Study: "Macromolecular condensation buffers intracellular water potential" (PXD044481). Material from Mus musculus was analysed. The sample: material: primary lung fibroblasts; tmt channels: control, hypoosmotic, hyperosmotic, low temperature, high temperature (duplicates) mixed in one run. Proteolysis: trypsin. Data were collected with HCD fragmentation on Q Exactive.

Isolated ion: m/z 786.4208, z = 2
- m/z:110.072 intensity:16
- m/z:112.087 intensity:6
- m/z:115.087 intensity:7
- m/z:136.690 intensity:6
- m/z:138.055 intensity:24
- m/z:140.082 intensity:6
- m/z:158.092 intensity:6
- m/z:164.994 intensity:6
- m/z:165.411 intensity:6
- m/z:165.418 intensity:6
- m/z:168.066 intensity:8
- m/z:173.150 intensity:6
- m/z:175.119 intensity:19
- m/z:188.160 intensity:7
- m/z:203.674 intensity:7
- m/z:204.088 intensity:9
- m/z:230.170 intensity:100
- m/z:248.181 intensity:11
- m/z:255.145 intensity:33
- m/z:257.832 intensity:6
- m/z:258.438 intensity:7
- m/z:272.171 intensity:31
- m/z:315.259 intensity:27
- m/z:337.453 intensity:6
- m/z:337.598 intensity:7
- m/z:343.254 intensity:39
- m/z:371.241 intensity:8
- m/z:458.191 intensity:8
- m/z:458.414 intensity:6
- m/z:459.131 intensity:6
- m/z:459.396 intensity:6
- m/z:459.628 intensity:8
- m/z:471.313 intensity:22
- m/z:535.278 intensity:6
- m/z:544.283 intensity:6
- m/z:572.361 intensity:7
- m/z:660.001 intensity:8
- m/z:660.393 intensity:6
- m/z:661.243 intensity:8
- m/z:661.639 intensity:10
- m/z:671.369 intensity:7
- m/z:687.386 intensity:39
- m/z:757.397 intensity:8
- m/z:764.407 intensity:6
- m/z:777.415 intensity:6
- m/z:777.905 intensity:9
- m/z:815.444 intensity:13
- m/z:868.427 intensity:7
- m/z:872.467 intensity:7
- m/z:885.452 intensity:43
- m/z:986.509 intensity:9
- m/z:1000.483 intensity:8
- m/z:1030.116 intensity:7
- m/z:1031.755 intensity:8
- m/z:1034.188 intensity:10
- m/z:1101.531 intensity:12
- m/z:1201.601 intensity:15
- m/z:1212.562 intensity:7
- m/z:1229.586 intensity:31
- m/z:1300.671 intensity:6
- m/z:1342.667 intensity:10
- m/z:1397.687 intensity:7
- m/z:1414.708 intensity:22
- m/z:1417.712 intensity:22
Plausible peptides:
  [TMT6plex]-IQTDQGNTNVPR (99%)
Precursor mass error: +0.3 ppm | Share of listed intensity explained: 61% | Bonds covered: 10 of 11 | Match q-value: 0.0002 | Observed mass: 1570.827 Da | Stretches of unproven order: T8-N9
Peak assignments: {"imm R-NH3": 112.087, "y1-NH3": 158.092, "y1": 175.119, "intact tag": 230.170, "y2-NH3": 255.145, "y2": 272.171, "a1": 315.259, "b1": 343.254, "y3": 371.241, "b2": 471.313, "b3": 572.361, "b4": 687.386, "y7": 757.397, "precursor-H2O^2+": 777.415, "precursor-NH3^2+": 777.905, "b5": 815.444, "y8-NH3": 868.427, "b6": 872.467, "y8": 885.452, "b7": 986.509, "y9": 1000.483, "y10": 1101.531, "b9": 1201.601, "y11-NH3": 1212.562, "y11": 1229.586, "b10": 1300.671}